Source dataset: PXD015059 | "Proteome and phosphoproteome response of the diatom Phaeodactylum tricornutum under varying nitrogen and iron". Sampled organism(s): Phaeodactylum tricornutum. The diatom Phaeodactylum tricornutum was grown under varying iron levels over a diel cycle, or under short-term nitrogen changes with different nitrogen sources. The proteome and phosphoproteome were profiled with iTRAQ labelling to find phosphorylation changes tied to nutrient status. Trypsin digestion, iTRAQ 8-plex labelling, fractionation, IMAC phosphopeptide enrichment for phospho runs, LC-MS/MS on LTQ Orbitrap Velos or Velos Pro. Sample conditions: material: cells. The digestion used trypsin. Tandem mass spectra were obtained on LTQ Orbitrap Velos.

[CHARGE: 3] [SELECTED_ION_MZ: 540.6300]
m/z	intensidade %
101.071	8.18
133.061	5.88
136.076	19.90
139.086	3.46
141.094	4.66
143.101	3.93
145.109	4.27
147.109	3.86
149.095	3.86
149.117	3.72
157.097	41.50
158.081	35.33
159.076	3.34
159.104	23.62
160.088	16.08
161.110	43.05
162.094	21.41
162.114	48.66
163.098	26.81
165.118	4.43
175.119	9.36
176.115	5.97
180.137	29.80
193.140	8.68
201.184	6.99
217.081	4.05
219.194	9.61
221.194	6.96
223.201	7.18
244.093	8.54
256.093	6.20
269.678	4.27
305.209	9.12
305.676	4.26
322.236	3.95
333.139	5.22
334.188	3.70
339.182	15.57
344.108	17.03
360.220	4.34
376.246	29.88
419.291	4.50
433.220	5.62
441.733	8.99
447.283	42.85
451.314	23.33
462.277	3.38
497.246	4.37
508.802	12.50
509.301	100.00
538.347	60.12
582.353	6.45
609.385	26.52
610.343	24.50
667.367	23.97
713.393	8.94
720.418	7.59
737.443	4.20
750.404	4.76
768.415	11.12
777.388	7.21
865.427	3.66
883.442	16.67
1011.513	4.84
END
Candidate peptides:
1. [+304.2054]-AAYGTDQASK[+304.2054] (confidence 0.99)
PTMs: an iTRAQ 8-plex tag on the N-terminus and an iTRAQ 8-plex tag on K10
Elemental formula: C56[13C]14H114N18[15N]2O23
Explained intensity: 36%
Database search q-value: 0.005
Protein's organism: Phaeodactylum tricornutum
Neutral mass: 1618.868 Da
Specificity: one end was not made by the enzyme
Order not fixed by the main ion series: none
Annotation: 101.071: imm(Q); 136.076: imm(Y); 269.678: y2++; 305.209: intact tag; 360.220: y4-H2O++; 376.246: b1; 419.291: a2; 447.283: b2; 451.314: y1; 538.347: y2; 582.353: a3; 609.385: y3; 610.343: b3; 667.367: b4; 720.418: y4-NH3; 737.443: y4; 750.404: b5-H2O; 768.415: b5; 865.427: b6-H2O; 883.442: b6; 1011.513: b7